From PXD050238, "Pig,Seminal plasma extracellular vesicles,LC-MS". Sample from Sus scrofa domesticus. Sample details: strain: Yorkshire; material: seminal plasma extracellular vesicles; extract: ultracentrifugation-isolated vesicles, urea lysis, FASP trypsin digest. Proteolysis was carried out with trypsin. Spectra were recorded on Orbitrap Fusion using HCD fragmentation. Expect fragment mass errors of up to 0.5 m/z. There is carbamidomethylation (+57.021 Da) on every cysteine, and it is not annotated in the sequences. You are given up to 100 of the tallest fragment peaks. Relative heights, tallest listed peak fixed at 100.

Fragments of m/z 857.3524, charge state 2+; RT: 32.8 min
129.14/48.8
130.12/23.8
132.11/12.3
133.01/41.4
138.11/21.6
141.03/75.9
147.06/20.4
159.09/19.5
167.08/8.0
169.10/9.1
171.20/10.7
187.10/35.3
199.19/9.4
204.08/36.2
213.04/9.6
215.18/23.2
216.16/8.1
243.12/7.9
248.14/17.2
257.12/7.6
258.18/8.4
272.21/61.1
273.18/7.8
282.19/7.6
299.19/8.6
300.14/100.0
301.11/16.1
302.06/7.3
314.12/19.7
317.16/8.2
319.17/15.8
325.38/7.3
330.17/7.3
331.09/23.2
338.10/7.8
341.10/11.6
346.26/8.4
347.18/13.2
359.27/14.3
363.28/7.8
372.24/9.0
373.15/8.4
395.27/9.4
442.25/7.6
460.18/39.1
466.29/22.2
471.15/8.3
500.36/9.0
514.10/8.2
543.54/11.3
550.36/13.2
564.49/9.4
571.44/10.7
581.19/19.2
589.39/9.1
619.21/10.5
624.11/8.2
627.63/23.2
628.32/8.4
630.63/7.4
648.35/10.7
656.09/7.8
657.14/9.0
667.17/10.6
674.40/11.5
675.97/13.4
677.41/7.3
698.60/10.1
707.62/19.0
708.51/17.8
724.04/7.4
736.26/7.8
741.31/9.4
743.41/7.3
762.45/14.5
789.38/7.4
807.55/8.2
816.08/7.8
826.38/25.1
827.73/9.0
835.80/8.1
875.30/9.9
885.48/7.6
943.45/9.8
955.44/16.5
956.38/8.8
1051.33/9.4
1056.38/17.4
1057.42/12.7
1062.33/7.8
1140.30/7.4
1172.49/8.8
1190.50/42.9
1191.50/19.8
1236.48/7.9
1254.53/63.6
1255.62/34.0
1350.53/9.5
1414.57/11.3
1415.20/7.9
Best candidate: LWCPTTENMDM(+15.99)DGK (prob. 0.98)
Elemental formula: C70H108N18O26S3 | Monoisotopic mass: 1712.6844 Da | Mass error: +3.4 ppm | Bonds covered: 10 of 13 | Protein match: Epididymal sperm-binding protein 1 (ELSPBP1, Q7YR83) | Organism: Sus scrofa | Measured neutral mass: 1712.690 Da
Peak annotations:
b2	300.14
y11	1254.53
a2	272.21
y1-H2O	129.14
b3	460.18
y2	204.08
y2-NH3	187.10
y11 13C	1255.62
y7	826.38
y4	466.29
y1	147.06
imm(W)	159.09
y5	581.19
y9	1056.38
y8	955.44
y3	319.17
y9 13C	1057.42
y12	1414.57
b6-H2O	741.31
y8 13C	956.38
y11-H2O	1236.48
b2-H2O	282.19
b3-H2O	442.25